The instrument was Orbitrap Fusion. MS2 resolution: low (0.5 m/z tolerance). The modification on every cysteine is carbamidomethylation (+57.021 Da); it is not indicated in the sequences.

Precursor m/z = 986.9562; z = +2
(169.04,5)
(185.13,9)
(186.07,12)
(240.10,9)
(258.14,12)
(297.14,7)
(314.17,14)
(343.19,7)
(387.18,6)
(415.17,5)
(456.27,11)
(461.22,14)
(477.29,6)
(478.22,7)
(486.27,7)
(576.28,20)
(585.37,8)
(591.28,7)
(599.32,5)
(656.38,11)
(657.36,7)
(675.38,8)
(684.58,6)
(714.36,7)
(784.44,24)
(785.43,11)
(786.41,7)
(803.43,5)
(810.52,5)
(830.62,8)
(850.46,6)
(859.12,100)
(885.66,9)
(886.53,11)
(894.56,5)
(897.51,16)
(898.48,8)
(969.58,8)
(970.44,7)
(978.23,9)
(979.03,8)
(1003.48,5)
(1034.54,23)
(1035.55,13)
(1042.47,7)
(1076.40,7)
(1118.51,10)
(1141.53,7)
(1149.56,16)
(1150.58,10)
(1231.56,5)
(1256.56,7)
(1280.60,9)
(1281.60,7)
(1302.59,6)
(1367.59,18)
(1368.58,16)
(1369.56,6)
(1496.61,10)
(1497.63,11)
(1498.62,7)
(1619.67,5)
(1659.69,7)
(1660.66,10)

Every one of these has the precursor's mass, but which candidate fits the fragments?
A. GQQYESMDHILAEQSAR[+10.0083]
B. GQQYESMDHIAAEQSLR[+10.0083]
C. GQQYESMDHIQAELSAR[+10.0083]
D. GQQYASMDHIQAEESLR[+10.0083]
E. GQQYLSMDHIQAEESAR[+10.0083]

Answer: C, GQQYESMDHIQAELSAR[+10.0083]. A count of matched b and y ions gives 19 for A, 16 for B, 21 for C, 10 for D and 10 for E.

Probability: 0.99
Ions assigned: [(859.12, "b15++"), (784.44, "y7"), (1034.54, "y9"), (1367.59, "y12"), (1149.56, "y10"), (897.51, "y8"), (1368.58, "y12 iso1"), (314.17, "b3"), (1035.55, "y9 iso1"), (186.07, "b2"), (1497.63, "y13 iso1"), (785.43, "y7 iso1"), (456.27, "y4"), (656.38, "y6"), (1496.61, "y13"), (1150.58, "y10 iso1"), (185.13, "y1"), (1280.60, "y11"), (978.23, "parent-H2O++"), (830.62, "y14++"), (675.38, "b6-H2O or y12-H2O++"), (898.48, "y8 iso1"), (585.37, "y5"), (1076.40, "b9"), (1281.60, "y11 iso1"), (297.14, "b3-NH3"), (343.19, "y3"), (1659.69, "y14"), (477.29, "b4"), (169.04, "b2-NH3"), (894.56, "y15++")]